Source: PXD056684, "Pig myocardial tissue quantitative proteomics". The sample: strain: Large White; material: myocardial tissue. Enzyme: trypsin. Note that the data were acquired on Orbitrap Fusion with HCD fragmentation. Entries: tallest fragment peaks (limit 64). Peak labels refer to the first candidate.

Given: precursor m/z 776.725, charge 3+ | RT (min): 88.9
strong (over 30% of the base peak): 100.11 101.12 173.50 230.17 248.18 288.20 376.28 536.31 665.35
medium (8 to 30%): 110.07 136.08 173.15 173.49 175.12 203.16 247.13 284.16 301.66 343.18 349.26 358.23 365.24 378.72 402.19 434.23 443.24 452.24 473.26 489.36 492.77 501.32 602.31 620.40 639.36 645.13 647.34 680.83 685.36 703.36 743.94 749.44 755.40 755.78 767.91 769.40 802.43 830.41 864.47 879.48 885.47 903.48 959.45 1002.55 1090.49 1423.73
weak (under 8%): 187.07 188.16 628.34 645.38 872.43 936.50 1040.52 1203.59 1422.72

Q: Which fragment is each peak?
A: 376.28 y1, 536.31 y2, 665.35 y3, 879.48 y5, 358.23 b2, 703.36 b5, 802.43 b6, 903.48 b7, 1002.55 b8, 647.34 y3-H2O, 639.36 b5-CH4SO, 685.36 b5-H2O, 885.47 b7-H2O, 755.40 precursor-CH4SO^3, 230.17 cleaved tag

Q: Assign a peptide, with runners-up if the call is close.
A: [+229.1629]-AGPM[+15.9949]TVTVGETC[+57.0215]TLEC[+57.0215]K[+229.1629]
Estimated probability: 99%